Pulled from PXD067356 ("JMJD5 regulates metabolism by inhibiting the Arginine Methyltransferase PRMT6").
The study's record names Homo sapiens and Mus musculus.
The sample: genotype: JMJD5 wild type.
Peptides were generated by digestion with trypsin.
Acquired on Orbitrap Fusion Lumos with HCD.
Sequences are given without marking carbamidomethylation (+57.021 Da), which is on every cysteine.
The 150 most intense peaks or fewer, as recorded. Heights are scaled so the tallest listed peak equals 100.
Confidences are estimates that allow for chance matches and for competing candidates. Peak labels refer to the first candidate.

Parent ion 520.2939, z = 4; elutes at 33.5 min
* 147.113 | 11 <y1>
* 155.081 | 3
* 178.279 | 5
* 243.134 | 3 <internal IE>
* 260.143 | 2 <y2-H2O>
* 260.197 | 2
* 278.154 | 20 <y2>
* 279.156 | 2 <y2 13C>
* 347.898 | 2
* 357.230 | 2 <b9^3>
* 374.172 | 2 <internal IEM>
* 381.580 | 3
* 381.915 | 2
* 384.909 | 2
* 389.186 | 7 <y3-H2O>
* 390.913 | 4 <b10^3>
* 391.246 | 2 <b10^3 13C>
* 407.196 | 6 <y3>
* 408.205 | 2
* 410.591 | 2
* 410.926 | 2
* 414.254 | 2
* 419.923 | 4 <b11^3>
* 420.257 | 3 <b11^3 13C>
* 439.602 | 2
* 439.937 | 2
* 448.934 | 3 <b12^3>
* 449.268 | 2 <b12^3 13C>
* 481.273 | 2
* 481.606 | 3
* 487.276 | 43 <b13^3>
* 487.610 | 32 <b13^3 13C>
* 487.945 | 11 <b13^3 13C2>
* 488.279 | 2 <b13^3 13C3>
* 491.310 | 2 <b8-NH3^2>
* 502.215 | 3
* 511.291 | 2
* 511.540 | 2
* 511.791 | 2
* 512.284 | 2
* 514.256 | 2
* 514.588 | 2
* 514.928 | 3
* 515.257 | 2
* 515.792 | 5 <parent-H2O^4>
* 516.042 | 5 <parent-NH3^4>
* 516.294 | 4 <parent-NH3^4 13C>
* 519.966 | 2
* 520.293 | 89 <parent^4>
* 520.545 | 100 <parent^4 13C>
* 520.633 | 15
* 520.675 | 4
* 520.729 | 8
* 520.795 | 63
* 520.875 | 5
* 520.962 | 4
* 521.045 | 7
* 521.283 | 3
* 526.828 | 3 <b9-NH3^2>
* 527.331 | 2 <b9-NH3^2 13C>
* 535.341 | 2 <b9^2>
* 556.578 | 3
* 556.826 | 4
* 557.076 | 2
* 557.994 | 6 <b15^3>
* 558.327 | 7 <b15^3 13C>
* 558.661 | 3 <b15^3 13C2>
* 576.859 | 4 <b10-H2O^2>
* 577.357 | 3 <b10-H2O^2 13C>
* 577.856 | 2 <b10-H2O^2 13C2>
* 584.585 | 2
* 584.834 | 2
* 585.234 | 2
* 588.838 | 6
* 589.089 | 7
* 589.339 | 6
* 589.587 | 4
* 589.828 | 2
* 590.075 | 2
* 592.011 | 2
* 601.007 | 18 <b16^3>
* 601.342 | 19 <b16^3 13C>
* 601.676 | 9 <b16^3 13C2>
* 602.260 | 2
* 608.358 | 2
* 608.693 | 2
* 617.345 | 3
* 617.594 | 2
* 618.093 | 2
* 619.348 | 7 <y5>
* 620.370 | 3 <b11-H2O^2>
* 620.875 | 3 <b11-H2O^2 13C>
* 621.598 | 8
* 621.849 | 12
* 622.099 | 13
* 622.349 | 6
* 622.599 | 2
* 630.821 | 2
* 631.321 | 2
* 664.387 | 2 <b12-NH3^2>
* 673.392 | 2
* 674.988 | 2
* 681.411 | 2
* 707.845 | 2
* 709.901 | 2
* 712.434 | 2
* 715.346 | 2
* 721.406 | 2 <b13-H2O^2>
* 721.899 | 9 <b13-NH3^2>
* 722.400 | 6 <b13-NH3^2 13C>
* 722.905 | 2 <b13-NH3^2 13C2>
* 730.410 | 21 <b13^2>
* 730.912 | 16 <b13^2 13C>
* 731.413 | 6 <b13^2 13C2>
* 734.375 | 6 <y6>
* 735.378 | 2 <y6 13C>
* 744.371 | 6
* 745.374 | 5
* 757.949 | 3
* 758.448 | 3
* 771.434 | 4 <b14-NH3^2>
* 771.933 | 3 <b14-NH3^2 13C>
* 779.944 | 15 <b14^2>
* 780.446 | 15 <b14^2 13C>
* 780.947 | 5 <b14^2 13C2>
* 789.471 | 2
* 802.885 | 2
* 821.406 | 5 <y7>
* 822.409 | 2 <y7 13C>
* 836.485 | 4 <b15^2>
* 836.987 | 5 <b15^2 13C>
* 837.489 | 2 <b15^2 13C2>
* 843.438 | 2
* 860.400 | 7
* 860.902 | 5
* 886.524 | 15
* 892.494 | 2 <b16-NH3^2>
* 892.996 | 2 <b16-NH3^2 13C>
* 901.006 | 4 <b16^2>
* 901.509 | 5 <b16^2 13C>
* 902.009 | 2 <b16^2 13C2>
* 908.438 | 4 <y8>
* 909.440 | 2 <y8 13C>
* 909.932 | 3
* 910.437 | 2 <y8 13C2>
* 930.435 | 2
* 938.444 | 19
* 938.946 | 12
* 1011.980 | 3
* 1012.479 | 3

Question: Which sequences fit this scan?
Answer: RVLRRLGFATSSDVIEMK
Match confidence: almost certain, 99%

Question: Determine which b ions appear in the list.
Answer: b9, b10, b11, b12, b13, b14, b15 and b16.

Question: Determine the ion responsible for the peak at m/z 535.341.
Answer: The ion at m/z 535.341 is b9^2, corresponding to the first 9 residues (RVLRRLGFA), charge 2+.

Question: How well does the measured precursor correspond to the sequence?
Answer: A theoretical m/z of 520.2939 puts the error at -0.1 ppm.